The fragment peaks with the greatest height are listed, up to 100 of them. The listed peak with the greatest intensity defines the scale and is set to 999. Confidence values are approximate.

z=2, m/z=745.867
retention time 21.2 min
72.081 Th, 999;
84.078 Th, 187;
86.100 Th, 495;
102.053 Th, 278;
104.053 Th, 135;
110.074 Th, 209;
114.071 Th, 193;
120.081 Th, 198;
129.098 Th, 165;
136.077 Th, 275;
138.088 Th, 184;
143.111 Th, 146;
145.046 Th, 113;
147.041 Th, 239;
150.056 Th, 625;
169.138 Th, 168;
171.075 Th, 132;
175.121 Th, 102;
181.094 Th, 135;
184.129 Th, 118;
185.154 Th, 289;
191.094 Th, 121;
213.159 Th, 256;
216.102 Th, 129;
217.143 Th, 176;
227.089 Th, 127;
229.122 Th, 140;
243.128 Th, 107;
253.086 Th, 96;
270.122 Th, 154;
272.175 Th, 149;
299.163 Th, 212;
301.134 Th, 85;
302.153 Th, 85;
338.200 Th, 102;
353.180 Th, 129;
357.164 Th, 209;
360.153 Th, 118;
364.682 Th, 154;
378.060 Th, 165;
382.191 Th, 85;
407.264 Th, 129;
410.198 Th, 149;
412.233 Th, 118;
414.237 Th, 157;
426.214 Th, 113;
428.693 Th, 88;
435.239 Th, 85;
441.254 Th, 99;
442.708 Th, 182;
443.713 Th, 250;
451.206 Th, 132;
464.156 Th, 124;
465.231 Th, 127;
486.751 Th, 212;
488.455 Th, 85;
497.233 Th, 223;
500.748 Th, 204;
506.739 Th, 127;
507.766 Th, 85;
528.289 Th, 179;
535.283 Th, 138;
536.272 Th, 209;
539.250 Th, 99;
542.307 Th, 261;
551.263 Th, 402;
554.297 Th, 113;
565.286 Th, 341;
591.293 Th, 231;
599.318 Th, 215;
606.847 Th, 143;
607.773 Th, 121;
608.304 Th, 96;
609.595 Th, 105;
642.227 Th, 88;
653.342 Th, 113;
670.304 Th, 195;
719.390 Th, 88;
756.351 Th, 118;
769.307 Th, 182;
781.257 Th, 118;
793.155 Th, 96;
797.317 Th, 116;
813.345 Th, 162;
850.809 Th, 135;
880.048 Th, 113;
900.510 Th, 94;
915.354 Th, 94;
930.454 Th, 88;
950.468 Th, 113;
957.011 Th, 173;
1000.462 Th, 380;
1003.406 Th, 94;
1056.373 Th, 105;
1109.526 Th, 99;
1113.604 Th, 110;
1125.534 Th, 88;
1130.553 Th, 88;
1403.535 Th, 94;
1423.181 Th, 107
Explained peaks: {"150.056": "y1 +M", "719.390": "y6", "1109.526": "y9 +DKF", "382.191": "b3 +LMH", "497.233": "b4 +D", "451.206": "b7++ +KFE", "1000.462": "b8 +V", "500.748": "b8++", "1113.604": "b9 +I", "360.153": "y3-H2O", "608.304": "b5-NH3", "442.708": "b7-NH3++", "217.143": "a2", "72.081": "immonium V", "84.078": "immonium K-NH3", "102.053": "immonium E", "104.053": "immonium M", "120.081": "immonium F"}
Best candidate: LMHDKFEVIEVM
Conf.: confident
PTMs: none; Elemental formula: C67H107N15O19S2; Theoretical neutral mass: 1489.7309 Da; Intensity explained: 26%; Residues the ladder does not order: L1-H3, K5-F6, E10-V11

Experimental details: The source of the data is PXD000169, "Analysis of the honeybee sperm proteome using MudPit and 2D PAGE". This one is from Apis mellifera. Conditions of this sample: material: sperm; time: adult male, 2-3 weeks after emergence; method: MudPIT, strong cation exchange then C18, Agilent QTOF. Proteins were cut into peptides with trypsin.